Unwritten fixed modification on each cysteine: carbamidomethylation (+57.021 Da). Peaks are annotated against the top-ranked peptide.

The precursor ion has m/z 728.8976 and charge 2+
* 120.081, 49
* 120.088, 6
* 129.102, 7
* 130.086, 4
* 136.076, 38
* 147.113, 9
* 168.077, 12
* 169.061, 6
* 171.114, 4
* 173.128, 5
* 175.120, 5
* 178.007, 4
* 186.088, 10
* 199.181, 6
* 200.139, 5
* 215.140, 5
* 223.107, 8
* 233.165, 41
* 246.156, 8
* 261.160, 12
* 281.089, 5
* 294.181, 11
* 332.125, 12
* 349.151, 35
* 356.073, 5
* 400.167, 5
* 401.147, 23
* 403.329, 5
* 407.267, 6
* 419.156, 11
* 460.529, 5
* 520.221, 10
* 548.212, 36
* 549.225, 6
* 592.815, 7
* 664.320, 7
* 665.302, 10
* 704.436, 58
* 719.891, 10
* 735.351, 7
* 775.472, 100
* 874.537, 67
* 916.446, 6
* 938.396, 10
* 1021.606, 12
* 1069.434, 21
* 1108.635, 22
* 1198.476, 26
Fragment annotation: 147.113 (y1) | 294.181 (y2) | 407.267 (y3) | 704.436 (y6) | 775.472 (y7) | 874.537 (y8) | 1021.606 (y9) | 1108.635 (y10) | 186.088 (b2) | 349.151 (b3) | 129.102 (y1-H2O) | 130.086 (y1-NH3) | 168.077 (b2-H2O) | 169.061 (b2-NH3) | 332.125 (b3-NH3) | 419.156 (b4-NH3) | 665.302 (b6-NH3) | 735.351 (b7-H2O) | 719.891 (precursor-H2O++) | 171.114 (VA internal) | 233.165 (LF-CO internal) | 261.160 (LF internal) | 120.081 (immonium F) | 136.076 (immonium Y)
Sequences that fit:
* QGYSFVAPSILFK (confident, 99%)
Modified residues: none | Chemical formula: C71H105N15O18 | Calculated monoisotopic mass: 1455.7762 Da | Mass error: +3.0 ppm | Matched intensity: 71% | Taxon: Homo sapiens | Observed mass: 1455.781 Da

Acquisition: Sampled organism(s): Homo sapiens. Acquired with HCD fragmentation.